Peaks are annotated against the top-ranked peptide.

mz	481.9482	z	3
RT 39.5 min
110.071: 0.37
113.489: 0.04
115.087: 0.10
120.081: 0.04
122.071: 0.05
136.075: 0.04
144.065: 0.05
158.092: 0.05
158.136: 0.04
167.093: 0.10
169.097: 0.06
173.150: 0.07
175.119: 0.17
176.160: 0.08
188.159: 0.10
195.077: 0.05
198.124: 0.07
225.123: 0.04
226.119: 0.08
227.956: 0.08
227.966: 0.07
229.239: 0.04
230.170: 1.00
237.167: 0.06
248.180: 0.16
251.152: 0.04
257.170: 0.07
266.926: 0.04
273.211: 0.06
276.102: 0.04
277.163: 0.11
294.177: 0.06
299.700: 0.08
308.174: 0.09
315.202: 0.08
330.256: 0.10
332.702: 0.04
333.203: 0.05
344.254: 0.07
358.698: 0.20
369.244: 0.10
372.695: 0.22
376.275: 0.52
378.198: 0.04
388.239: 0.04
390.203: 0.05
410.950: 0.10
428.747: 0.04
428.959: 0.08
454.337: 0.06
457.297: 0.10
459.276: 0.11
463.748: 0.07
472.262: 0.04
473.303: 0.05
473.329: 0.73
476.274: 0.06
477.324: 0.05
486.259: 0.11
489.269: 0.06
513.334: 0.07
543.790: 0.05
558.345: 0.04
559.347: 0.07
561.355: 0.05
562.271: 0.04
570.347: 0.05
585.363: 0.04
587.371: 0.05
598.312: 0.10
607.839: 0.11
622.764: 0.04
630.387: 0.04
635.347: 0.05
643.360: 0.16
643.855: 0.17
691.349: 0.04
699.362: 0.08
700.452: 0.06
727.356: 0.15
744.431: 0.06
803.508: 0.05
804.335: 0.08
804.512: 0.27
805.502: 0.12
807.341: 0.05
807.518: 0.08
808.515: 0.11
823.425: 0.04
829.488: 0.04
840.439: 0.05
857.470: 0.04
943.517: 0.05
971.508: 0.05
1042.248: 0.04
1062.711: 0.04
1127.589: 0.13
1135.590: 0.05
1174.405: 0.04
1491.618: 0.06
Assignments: 376.28 -> y1, 473.33 -> y2, 237.17 -> y2(2+), 587.37 -> y3, 700.45 -> y4, 251.15 -> b2(2+), 308.17 -> b3(2+), 372.70 -> b4(2+), 857.47 -> b5, 971.51 -> b6, 486.26 -> b6(2+), 570.35 -> y3-NH3, 598.31 -> b3-NH3, 727.36 -> b4-NH3, 840.44 -> b5-NH3, 473.30 -> a2, 943.52 -> a6, 476.27 -> prec-NH3(3+), 230.17 -> tag ion
Plausible peptides:
1. (tmt)-DRNELNPK(tmt): high, 99%
PTMs: a TMT 6/10/11-plex tag on the N-terminus and a TMT 6/10/11-plex tag on K8; Precursor error: -1.3 ppm

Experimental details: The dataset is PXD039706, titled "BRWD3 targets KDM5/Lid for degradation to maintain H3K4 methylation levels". Organism of origin: Drosophila melanogaster. Conditions of this sample: material: embryos; time: 18-24 h after egg laying; extract: anti-HA immunoprecipitation; mixed conditions: BRWD3-HA IP and Oregon-R control IP, 3 replicates each. Digestion of the proteins employed trypsin. Acquisition: HCD on Orbitrap Fusion.